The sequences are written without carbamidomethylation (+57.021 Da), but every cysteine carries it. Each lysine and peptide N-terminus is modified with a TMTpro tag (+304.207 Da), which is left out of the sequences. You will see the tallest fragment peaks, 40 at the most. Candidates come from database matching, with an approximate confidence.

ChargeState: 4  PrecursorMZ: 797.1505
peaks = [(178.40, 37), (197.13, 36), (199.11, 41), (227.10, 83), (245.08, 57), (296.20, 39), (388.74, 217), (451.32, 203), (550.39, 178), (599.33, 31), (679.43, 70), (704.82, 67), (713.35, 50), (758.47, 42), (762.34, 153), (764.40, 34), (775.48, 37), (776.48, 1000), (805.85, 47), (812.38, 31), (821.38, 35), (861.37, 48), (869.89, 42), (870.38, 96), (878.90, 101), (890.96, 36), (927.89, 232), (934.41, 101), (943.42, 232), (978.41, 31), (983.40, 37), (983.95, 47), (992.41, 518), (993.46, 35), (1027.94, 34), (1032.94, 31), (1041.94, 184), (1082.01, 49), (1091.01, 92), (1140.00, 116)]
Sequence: ALSS(+79.97)LHGDDQDSEDEVLTIPEVK [0.55]; alternatively ALS(+79.97)SLHGDDQDSEDEVLTIPEVK [0.40]
Taxon: Homo sapiens
Precursor neutral mass: 3184.573 Da
Peak identities (first sequence): y1 (451.32); y2 (550.39); y3 (679.43); y4 (776.48); y4^2 (388.74); b10^2 (704.82); b11^2 (762.34); b12^2 (805.85); b13^2 (870.38); b14^2 (927.89); b15^2 (992.41); b16^2 (1041.94); b5-H3PO4 (758.47); b11-H3PO4^2 (713.35); b13-H3PO4^2 (821.38); b13-H2O^2 (861.37); b14-H3PO4^2 (878.90); b15-H3PO4^2 (943.42); b15-H2O^2 (983.40); b16-H2O^2 (1032.94); b18-H2O^2 (1140.00); int PE-CO (199.11); int PE (227.10); int ED (245.08)

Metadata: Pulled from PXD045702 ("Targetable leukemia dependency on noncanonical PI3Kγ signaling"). Material from Homo sapiens was analysed. Sample details: extract: phosphopeptide enrichment (Fe-NTA). The digesting enzyme was trypsin. Mass spectrometer: Orbitrap Fusion Lumos. Fragmentation method: HCD.